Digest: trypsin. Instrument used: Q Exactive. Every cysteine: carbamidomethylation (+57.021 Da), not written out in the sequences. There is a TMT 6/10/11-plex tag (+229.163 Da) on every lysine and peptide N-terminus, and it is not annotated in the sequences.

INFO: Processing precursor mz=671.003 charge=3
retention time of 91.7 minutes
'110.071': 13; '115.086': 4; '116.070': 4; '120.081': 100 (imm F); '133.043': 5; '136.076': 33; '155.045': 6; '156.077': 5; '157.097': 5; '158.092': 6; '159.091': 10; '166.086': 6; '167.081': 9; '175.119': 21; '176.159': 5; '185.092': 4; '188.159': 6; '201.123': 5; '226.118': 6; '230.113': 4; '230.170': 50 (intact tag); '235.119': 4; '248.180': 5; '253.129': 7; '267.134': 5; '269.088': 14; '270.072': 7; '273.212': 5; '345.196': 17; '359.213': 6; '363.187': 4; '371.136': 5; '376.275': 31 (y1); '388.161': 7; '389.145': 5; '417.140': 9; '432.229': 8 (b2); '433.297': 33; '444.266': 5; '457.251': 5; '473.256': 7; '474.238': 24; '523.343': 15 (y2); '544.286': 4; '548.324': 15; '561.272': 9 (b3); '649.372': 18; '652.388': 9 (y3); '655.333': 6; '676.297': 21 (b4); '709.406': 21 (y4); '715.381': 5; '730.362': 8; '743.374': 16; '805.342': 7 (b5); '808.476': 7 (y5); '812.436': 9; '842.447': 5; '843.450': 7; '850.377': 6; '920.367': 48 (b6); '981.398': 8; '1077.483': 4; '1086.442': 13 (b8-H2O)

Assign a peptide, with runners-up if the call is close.
SDEN(+0.98)EDPSVVGEFK [very strong]

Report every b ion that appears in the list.
b2, b3, b4, b5 and b6.

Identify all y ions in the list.
y1, y2, y3, y4 and y5.